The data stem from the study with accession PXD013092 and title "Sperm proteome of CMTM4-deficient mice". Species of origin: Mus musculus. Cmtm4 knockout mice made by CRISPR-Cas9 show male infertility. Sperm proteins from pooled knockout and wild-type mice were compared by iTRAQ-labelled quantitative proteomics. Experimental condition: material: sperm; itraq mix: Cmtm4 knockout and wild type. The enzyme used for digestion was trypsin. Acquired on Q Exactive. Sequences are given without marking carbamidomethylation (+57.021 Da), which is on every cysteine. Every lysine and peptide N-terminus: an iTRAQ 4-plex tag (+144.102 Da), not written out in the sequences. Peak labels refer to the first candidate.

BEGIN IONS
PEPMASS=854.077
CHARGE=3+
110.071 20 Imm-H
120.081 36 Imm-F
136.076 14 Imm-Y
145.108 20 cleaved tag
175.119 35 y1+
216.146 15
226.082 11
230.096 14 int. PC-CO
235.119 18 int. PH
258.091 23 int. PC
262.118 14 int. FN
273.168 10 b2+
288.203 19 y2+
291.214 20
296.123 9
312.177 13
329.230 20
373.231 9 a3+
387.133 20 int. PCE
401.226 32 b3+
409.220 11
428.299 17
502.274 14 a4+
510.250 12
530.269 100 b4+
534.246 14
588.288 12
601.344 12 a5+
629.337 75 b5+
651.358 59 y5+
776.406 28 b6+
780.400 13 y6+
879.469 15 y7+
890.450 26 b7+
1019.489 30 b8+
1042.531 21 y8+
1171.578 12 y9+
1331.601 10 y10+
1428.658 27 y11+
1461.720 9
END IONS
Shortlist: {"GAQEVFNELPCEYVEPHELR": 0.99}
Modifications: only the fixed ones | Bonds covered: 16 of 19 | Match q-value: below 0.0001 | Protein's organism: Mus musculus | Measured neutral mass: 2559.209 Da